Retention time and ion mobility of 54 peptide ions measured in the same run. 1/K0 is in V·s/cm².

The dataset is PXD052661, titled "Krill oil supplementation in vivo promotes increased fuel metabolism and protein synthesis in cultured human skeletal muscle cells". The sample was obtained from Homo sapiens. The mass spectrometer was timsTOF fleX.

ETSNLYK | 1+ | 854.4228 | 8.0 min | 1.229
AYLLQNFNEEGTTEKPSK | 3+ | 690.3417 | 23.8 min | 0.864
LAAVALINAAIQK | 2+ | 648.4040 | 39.8 min | 0.915
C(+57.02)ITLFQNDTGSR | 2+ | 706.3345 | 25.3 min | 0.889
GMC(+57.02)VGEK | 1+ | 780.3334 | 7.5 min | 1.155
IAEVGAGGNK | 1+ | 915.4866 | 7.9 min | 1.268
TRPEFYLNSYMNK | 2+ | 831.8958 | 25.3 min | 0.981
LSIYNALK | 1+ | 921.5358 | 26.4 min | 1.271
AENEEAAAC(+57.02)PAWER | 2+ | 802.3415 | 16.5 min | 0.934
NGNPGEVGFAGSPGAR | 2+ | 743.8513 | 16.4 min | 0.891
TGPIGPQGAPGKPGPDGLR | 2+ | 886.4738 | 17.1 min | 1.046
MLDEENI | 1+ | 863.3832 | 23.7 min | 1.223
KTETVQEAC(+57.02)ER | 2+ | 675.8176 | 2.5 min | 0.874
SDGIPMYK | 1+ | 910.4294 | 17.4 min | 1.264
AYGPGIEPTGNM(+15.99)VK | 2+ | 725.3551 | 17.1 min | 0.910
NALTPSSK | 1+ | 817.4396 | 7.4 min | 1.202
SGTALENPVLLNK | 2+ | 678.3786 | 26.2 min | 0.882
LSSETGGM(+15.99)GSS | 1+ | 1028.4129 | 7.3 min | 1.265
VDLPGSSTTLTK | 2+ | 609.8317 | 21.4 min | 0.852
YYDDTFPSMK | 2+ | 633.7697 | 24.3 min | 0.885
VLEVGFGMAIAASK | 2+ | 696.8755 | 39.4 min | 0.929
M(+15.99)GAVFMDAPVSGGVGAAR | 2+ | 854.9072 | 29.0 min | 0.996
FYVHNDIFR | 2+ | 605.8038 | 24.1 min | 0.855
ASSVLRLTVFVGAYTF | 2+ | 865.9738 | 46.9 min | 0.990
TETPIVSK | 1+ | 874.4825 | 10.4 min | 1.212
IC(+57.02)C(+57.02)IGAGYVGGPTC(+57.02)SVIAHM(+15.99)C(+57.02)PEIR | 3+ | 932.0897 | 30.3 min | 0.948
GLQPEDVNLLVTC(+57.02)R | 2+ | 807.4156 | 34.5 min | 0.964
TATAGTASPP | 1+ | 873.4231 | 10.1 min | 1.210
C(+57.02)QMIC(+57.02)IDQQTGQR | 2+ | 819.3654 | 19.4 min | 0.951
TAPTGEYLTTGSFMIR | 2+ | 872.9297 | 35.8 min | 0.998
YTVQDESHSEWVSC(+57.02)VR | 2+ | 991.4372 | 21.0 min | 1.038
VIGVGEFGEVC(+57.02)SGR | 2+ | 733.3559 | 28.4 min | 0.925
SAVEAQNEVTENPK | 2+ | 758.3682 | 11.2 min | 0.913
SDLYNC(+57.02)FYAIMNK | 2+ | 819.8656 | 43.3 min | 0.972
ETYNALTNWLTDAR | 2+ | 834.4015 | 42.9 min | 0.989
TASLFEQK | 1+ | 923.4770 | 15.2 min | 1.271
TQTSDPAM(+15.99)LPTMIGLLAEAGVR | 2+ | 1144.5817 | 56.7 min | 1.166
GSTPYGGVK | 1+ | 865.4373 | 8.5 min | 1.237
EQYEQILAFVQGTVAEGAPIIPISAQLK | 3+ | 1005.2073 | 61.9 min | 0.997
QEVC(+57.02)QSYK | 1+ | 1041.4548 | 7.5 min | 1.270
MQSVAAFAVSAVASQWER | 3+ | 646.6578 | 49.6 min | 0.904
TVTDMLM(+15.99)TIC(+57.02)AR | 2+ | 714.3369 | 33.7 min | 0.909
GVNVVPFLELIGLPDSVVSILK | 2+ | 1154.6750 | 65.5 min | 1.186
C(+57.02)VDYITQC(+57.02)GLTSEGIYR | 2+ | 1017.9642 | 31.7 min | 1.065
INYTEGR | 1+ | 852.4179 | 8.5 min | 1.229
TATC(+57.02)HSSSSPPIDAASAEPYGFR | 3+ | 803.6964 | 23.5 min | 0.876
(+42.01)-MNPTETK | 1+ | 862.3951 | 13.1 min | 1.233
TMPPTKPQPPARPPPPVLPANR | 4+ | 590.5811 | 20.7 min | 0.903
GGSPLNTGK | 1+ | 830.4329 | 7.9 min | 1.181
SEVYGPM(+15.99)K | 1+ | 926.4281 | 8.2 min | 1.245
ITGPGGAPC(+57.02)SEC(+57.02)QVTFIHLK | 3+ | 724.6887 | 29.1 min | 0.891
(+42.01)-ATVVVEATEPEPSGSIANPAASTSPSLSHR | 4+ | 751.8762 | 36.3 min | 0.947
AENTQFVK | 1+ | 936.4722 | 9.7 min | 1.273
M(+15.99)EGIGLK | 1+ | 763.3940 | 12.1 min | 1.145